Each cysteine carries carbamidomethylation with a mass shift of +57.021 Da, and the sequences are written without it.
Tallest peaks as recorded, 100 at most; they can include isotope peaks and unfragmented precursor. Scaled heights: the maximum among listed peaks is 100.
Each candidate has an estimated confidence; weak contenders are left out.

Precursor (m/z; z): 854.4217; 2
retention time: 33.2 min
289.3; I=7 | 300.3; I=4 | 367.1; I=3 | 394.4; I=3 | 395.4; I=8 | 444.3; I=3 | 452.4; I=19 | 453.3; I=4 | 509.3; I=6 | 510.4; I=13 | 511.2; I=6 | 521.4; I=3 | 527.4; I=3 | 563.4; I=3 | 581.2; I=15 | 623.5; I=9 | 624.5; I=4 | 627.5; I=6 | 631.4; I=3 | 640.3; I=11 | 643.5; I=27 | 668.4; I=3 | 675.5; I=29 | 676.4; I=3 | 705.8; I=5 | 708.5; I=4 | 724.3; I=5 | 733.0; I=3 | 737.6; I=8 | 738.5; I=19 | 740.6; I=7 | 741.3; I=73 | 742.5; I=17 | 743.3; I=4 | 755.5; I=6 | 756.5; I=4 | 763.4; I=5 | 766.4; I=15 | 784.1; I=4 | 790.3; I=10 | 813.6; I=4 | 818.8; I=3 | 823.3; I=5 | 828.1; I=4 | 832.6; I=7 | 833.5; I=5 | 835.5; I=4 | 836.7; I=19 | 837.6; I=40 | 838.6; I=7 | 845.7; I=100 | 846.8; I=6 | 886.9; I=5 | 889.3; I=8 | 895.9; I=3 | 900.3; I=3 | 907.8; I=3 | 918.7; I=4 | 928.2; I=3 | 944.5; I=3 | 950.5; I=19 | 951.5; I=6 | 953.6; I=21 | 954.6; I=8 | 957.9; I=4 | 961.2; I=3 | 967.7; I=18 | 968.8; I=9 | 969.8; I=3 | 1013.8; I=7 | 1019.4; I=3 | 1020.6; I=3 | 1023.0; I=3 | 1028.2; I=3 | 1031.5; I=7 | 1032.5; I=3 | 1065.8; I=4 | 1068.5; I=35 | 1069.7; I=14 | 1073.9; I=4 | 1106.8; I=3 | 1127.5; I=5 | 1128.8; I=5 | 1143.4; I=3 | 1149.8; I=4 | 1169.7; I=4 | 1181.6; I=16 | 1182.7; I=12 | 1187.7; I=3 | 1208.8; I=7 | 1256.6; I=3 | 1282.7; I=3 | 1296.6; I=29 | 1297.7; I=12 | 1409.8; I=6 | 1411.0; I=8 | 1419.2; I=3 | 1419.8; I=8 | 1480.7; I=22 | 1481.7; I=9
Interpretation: QVALDLDVICEYNR
Chance of being right: 0.99
Close rivals: none found
Modified residues: only the fixed ones
Elemental formula: C73H118N20O25S
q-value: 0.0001
Neutral mass: 1706.829 Da
Order not shown by the fragments: V8-I9, N13-R14
Assigned peaks: y2+ +NR 289.3; y3+ +Y 452.4; y4+ +E 581.2; y5+ +C 741.3; y7+ +VI 953.6; y8+ +D 1068.5; y9+ +L 1181.6; y10+ +D 1296.6; y11+ +L 1409.8; y12+ +A 1480.7; y13++ +V 790.3; b5+ 527.4; b6+ +L 640.3; b7+ +D 755.5; b9+ +VI 967.7; b10+ +C 1127.5; b11+ +E 1256.6; b12+ +Y 1419.8; y5-NH3+ 724.3; b4-H2O+ 394.4; b5-H2O+ 509.3; b5-NH3+ 510.4; b6-NH3+ 623.5; b7-NH3+ 738.5; b8-NH3+ 837.6; b9-NH3+ 950.5; precursor-H2O++ 845.7; y3+ M+1 453.3; b6-NH3+ M+1 624.5; y5+ M+1 742.5; b8-NH3+ M+1 838.6; b9-NH3+ M+1 951.5; y7+ M+1 954.6; b9+ M+1 968.8; y8+ M+1 1069.7; y9+ M+1 1182.7; y10+ M+1 1297.7; y12+ M+1 1481.7

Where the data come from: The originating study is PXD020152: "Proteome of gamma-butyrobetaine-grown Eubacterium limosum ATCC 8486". The sample is from Eubacterium limosum. Sample conditions: strain: ATCC 8486; genome: CP019962.1; material: cells; treatment: gamma-butyrobetaine as growth substrate; dose: 50 mM; medium: defined anaerobic low salt medium. Enzyme used for proteolysis: trypsin. Data were collected on Orbitrap Fusion. MS2 resolution: low (0.5 m/z tolerance).